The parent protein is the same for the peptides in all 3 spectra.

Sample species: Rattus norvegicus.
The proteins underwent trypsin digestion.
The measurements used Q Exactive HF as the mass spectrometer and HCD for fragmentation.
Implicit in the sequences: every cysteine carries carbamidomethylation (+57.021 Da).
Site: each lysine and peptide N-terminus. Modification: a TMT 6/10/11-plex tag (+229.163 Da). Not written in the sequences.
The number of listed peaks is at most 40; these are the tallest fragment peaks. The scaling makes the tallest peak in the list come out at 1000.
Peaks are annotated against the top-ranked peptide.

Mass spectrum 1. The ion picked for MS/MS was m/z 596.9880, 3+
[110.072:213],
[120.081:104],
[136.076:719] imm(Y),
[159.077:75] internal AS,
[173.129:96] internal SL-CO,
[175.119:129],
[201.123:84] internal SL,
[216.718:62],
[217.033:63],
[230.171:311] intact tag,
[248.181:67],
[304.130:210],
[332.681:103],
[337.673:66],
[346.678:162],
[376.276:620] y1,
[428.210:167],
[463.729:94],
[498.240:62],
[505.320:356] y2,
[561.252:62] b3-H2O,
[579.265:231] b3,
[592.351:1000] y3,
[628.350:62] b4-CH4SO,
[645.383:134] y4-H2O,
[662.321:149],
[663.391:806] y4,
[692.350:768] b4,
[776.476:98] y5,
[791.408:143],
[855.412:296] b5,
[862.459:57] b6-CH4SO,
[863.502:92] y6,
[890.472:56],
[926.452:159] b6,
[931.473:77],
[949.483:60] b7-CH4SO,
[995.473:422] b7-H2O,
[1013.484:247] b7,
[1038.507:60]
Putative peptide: DM[Oxidation]SLYASLASEK (0.99)

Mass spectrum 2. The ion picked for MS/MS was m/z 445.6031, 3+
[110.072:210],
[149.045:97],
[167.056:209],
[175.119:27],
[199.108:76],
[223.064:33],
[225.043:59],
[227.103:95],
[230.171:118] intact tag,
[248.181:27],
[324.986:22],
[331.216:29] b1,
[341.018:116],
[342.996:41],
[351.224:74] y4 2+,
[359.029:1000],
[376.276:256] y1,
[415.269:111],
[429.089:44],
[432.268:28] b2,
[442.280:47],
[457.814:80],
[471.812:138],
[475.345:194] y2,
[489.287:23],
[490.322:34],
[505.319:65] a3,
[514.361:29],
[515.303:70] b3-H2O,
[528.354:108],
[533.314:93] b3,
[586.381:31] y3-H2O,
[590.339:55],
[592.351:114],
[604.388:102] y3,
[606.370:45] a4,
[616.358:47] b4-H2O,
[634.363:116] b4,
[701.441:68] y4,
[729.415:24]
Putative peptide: TTTTPEVK (0.99)

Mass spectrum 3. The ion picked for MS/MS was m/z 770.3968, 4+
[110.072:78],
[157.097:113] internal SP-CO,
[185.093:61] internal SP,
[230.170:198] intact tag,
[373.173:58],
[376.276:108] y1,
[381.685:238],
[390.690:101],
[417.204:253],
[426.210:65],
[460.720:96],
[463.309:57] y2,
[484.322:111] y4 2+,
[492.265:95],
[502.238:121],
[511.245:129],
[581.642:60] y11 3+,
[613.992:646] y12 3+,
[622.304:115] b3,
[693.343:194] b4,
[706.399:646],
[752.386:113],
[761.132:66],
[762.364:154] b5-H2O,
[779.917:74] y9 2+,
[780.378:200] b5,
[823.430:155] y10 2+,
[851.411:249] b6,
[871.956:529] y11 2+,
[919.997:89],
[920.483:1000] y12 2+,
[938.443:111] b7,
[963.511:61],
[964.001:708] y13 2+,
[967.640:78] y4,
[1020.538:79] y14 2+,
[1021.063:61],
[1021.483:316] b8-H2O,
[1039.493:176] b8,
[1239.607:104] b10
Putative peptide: DYNASASTISPPSSMEEDKFSK (0.99)

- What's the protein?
  Microtubule-associated protein 1B (Map1b, P15205).